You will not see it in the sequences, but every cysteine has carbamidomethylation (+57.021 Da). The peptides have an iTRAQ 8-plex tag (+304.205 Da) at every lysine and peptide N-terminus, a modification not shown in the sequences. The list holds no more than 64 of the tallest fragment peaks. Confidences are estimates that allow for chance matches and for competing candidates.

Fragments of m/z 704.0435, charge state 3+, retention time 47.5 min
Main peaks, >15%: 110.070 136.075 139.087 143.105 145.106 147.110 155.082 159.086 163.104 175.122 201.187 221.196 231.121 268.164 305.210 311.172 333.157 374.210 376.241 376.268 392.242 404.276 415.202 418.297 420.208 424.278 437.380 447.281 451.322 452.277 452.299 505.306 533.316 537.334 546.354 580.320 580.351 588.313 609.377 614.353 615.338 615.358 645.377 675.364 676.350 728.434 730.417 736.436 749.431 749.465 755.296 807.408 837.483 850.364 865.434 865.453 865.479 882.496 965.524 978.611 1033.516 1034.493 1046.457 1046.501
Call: SSTVGEIVNLMSVDAQR (0.90)
Mods: only the fixed ones
Chemical formula: C81[13C]7H152N25[15N]O31S
Theoretical neutral mass: 2109.1043 Da
Precursor mass error: +2.1 ppm
Matched intensity: 20%
Backbone bonds with an ion: 7 of 16
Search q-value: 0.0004
Species: Felis catus
Residues the ladder does not order: S2-T3, V4-E6, I7-V8, N9-S12, V13-D14, A15-Q16
Annotation: 175.122: y1, 865.453: b6, 305.210: tag ion, 588.313: y5, 807.408: y15-H2O²⁺, 392.242: b1, 374.210: y3, 1033.516: y9, 580.320: b3

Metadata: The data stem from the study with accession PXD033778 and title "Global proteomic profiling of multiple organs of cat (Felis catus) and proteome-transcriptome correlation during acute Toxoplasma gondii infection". Taxonomy: Felis catus. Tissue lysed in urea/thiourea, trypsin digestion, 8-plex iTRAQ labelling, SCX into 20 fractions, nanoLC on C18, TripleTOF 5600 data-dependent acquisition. The protein sample was treated with trypsin for digestion. Mass spectrometer used: TripleTOF 5600.